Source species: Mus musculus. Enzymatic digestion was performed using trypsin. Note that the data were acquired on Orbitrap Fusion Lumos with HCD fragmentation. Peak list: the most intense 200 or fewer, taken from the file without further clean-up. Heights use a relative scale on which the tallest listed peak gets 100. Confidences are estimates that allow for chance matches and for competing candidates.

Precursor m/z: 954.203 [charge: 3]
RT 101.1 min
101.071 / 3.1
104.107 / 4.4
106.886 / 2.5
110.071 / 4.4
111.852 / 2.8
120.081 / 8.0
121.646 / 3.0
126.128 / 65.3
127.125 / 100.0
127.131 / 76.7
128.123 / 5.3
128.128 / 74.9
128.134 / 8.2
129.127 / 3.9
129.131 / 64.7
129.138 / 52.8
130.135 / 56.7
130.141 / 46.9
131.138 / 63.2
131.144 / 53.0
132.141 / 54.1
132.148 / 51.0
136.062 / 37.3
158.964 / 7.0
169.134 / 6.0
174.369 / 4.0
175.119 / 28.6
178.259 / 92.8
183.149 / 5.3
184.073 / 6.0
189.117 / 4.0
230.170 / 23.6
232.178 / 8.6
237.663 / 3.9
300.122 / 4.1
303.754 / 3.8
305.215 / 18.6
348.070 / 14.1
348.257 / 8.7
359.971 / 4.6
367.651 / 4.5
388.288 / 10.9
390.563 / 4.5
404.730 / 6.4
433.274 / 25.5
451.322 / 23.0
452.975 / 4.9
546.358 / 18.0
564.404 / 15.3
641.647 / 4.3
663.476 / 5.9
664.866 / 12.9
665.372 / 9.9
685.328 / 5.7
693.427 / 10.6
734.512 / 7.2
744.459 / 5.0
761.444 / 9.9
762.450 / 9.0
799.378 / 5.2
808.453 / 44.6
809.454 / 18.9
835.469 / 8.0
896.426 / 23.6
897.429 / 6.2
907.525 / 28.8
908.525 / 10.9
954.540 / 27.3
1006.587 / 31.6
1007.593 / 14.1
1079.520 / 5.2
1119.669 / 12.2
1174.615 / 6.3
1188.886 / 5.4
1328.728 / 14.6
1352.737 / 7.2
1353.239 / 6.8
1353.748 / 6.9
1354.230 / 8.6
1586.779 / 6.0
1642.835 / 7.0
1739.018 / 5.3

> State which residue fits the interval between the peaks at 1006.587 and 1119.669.
Measured gap 113.082 versus residue mass 113.084: a match to leucine or isoleucine (L/I).

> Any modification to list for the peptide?
Yes, it is modified: a TMTpro tag on the N-terminus and a TMTpro tag on K12.

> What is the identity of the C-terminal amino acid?
Arginine (R)

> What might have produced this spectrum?
[TMTpro]-QLFDVVIVQADK[TMTpro]PNFFTDR
Estimated probability: 0.99

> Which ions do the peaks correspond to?
101.071 -> imm(Q); 120.081 -> imm(F); 126.128 -> reporter; 127.125 -> reporter; 127.131 -> reporter; 128.123 -> reporter; 128.128 -> reporter; 128.134 -> reporter; 129.127 -> reporter; 129.131 -> reporter; 129.138 -> reporter; 130.135 -> reporter; 130.141 -> reporter; 131.138 -> reporter; 131.144 -> reporter; 132.141 -> reporter; 132.148 -> reporter; 175.119 -> y1; 305.215 -> tag ion; 433.274 -> b1; 546.358 -> b2; 664.866 -> y8 2+; 665.372 -> y8 2+ isotope; 685.328 -> y5; 693.427 -> b3; 799.378 -> y6; 808.453 -> b4; 809.454 -> b4 isotope; 896.426 -> y7; 897.429 -> y7 isotope; 907.525 -> b5; 908.525 -> b5 isotope; 1006.587 -> b6; 1007.593 -> b6 isotope; 1119.669 -> b7; 1328.728 -> y8; 1642.835 -> y11

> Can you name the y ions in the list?
y1, y5, y6, y7, y8 and y11.

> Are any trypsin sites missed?
Count: 0.